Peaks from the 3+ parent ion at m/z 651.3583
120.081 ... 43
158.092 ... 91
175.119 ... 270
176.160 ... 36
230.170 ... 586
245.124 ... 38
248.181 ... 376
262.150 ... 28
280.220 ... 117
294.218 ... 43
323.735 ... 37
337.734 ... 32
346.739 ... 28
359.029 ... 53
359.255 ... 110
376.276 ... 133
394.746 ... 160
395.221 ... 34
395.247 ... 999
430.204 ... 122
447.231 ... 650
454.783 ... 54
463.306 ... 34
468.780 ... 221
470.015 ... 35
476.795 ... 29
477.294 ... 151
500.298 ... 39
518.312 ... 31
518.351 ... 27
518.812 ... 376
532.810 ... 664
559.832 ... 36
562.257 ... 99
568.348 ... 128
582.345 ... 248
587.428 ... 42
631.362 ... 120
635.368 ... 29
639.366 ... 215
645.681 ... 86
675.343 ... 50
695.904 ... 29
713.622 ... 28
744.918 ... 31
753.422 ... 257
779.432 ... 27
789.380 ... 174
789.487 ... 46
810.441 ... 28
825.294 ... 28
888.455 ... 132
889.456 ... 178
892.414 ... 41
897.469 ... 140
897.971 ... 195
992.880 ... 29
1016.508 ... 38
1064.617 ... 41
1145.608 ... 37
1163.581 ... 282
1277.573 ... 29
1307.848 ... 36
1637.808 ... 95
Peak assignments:
175.119	y1 +R
262.150	y2 +S
447.231	y4 +NA
562.257	y5 +N[Deamidated]
675.343	y6 +L
789.380	y7 +N
888.455	y8 +V
1016.508	y9 +Q
1163.581	y10 +F
587.428	b1 +[TMT6plex]-K[TMT6plex]
294.218	b1(2+)
337.734	b2(2+) +S
789.487	b3 +D
395.247	b3(2+)
468.780	b4(2+) +F
1064.617	b5 +Q
532.810	b5(2+)
582.345	b6(2+) +V
639.366	b7(2+) +N
695.904	b8(2+) +L
753.422	b9(2+) +N[Deamidated]
810.441	b10(2+) +N
158.092	y1-17
245.124	y2-17
430.204	y4-17
645.681	prec-17(3+)
120.081	imm F
230.170	cleaved tag
Hits: {"[TMT6plex]-K[TMT6plex]SDFQVNLN[Deamidated]NASR": "firm"}
Modified residues: a TMT 6/10/11-plex tag on the N-terminus, a TMT 6/10/11-plex tag on K1 and deamidation on N9 | Calculated mass: 1951.0529 Da | Error: +0.1 ppm | Intensity explained: 64% | Bond coverage: 12 of 12 | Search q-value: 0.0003 | From protein: Catenin delta-1 (CTNND1, O60716) | Location: 846-858 | Measured neutral mass: 1951.053 Da | Order taken from the database: none

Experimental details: Sampled organism(s): Homo sapiens. Sample conditions: material: lung tissue; clinical group: never-smoker lung adenocarcinoma without EGFR or ALK alteration; extract: tryptic peptides, high-pH reversed-phase fraction, global proteome; fraction: 3. The proteins had been digested by trypsin. MS/MS on Q Exactive, fragmentation by HCD.